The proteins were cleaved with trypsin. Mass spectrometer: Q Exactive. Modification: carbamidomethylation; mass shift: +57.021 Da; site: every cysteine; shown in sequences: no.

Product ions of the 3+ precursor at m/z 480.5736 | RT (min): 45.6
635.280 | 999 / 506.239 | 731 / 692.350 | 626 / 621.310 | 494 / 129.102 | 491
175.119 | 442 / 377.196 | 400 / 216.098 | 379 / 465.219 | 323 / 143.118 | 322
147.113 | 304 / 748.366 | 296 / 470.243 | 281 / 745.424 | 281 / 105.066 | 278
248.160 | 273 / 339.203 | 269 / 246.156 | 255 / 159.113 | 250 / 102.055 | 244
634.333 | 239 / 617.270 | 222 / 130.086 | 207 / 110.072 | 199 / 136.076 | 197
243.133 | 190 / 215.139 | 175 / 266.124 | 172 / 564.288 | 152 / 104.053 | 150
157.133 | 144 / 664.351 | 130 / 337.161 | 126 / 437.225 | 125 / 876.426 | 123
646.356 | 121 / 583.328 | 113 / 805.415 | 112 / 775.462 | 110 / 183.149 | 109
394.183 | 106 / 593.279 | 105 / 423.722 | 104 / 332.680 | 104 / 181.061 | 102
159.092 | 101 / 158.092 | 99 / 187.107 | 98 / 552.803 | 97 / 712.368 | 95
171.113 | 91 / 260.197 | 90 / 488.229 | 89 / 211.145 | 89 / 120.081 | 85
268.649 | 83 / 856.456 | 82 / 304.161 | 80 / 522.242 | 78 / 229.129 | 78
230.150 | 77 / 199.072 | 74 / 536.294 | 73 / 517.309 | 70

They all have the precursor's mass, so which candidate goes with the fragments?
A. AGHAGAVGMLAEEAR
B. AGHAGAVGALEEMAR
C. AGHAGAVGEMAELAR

Option B.

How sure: 0.99
Peak identities: imm(E) 102.055 | imm(M) 104.053 | imm(H) 110.072 | internal-AV-CO 143.118 | y1-NH3 158.092 | internal-AV 171.113 | y1 175.119 | internal-LE-CO 215.139 | y2-NH3 229.129 | internal-LE 243.133 | y2 246.156 | b3 266.124 | b4 337.161 | y3 377.196 | b5 394.183 | a6 437.225 | b6 465.219 | y4-H2O 488.229 | y4 506.239 | a7 536.294 | b7 564.288 | y5-H2O 617.270 | b8 621.310 | y5 635.280 | a9 664.351 | b9 692.350 | y6 748.366 | y8 876.426